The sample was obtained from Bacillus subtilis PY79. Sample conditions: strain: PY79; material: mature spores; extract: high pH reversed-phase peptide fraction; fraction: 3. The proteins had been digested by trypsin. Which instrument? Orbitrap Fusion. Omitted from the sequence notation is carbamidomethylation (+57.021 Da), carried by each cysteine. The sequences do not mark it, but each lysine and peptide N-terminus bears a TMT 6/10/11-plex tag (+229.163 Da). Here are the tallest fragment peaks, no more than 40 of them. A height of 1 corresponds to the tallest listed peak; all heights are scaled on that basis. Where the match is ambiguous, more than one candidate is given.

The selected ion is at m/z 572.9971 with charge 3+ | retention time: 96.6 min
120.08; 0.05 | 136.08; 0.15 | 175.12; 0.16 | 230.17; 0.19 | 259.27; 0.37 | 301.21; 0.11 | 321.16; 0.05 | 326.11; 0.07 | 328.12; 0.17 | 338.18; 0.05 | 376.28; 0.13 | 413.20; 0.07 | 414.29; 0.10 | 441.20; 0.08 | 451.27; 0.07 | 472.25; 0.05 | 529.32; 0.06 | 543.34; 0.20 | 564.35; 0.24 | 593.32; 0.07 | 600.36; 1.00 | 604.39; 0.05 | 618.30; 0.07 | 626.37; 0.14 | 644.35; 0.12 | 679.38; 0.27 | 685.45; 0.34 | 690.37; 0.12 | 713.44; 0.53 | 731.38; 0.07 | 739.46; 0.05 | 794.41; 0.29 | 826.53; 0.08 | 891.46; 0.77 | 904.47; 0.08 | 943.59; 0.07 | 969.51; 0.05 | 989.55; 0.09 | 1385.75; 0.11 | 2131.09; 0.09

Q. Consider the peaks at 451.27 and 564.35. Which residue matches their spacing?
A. The gap is 113.08, which matches leucine or isoleucine (L/I), residue mass 113.08.

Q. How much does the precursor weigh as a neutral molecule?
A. 1715.969 Da, obtained as 3 × (m/z − 1.00728).

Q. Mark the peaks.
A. 136.08 immonium Y, 175.12 y1, 230.17 intact tag, 301.21 b1, 321.16 y2-NH3, 328.12 PDD internal, 338.18 y2, 414.29 b2, 441.20 LPDD internal, 451.27 y3, 543.34 b3, 564.35 y4, 600.36 b4, 679.38 y5, 685.45 a5, 713.44 b5, 794.41 y6, 826.53 b6, 891.46 y7

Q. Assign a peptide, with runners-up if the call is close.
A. ALEGILPDDILYR (confidence 99%)

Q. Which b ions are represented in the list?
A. b1, b2, b3, b4, b5 and b6.

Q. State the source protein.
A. Asparagine synthetase [glutamine-hydrolyzing] 3 (asnO, O05272), residues 515 to 527.

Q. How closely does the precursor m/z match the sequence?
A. The m/z calculates to 572.9960, so the error is +2.0 ppm.